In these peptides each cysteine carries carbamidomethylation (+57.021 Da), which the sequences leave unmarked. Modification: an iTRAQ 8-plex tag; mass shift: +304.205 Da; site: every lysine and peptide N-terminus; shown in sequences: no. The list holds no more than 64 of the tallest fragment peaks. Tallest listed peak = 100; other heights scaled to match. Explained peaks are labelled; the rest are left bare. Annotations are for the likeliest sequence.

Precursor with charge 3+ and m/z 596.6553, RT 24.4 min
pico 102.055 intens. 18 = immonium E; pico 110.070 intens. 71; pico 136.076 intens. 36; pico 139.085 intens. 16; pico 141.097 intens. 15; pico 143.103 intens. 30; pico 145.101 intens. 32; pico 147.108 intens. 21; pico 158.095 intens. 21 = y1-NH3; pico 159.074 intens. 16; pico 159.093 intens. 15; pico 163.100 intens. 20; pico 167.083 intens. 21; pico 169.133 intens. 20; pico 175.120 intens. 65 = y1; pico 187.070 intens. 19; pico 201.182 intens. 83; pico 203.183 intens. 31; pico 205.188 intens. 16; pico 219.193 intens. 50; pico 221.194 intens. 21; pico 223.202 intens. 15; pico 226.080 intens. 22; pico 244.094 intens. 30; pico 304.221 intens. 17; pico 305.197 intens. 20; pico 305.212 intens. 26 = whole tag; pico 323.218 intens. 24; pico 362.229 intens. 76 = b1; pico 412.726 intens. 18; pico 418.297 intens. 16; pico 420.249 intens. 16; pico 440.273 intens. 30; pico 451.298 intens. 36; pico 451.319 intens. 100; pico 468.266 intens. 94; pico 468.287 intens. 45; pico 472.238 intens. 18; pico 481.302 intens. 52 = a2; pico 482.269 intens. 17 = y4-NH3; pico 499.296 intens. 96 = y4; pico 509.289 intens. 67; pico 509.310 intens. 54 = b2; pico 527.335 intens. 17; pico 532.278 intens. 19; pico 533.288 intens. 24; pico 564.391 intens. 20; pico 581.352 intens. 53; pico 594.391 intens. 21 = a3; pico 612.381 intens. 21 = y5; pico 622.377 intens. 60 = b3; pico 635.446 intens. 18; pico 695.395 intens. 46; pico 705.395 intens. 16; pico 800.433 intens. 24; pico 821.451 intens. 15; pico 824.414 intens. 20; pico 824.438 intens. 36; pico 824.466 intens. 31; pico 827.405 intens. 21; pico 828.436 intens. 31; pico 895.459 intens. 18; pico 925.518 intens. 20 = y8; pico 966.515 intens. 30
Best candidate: GFLPSGPSEIPVQR
Reliability: 0.99
Elemental formula: C74[13C]7H130N21[15N]O23
Monoisotopic mass: 1786.9884 Da
Cleavages seen: 7 of 13
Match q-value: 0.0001
Order taken from the database: P4-G6, P7-E9, P11-Q13

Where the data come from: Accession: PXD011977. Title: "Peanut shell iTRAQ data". The sample was sourced from Arachis hypogaea. The sample: run type: fraction series; material: shell; extract: high-pH reversed-phase peptide fraction; itraq channels: mixed treatment conditions. The digest was prepared with trypsin. Which instrument? TripleTOF 5600.